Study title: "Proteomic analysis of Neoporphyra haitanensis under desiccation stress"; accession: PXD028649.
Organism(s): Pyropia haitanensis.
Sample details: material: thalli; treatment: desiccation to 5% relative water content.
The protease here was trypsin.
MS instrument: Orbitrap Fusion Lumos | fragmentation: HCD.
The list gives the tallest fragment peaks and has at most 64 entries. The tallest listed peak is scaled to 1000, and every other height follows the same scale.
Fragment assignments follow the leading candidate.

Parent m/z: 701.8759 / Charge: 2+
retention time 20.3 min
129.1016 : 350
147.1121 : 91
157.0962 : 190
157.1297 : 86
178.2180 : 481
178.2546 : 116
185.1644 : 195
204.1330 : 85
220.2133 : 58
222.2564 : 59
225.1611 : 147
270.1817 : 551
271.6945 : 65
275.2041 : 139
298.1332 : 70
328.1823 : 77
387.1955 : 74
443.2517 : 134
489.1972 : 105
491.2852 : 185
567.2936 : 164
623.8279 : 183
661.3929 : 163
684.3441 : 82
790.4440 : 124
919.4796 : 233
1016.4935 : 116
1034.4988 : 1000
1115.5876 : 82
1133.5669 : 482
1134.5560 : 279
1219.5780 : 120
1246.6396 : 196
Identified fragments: 147.1121: y1, 275.2041: y2, 491.2852: y4, 661.3929: y6, 790.4440: y7, 919.4796: y8, 1034.4988: y9, 1133.5669: y10, 567.2936: y10^2+, 1246.6396: y11, 623.8279: y11^2+, 157.0962: b2, 270.1817: b3, 1016.4935: y9-H2O, 129.1016: a2
Candidate peptides: {"GVLVDEEGITDKK": 0.99}
Modifications: none
Formula: C60H103N15O23
Precursor error: +1.5 ppm
Intensity explained: 64%
Backbone bonds with an ion: 9 of 12
Precursor neutral mass: 1401.737 Da
Order not fixed by the main ion series: G1-V2, G8-I9, T10-D11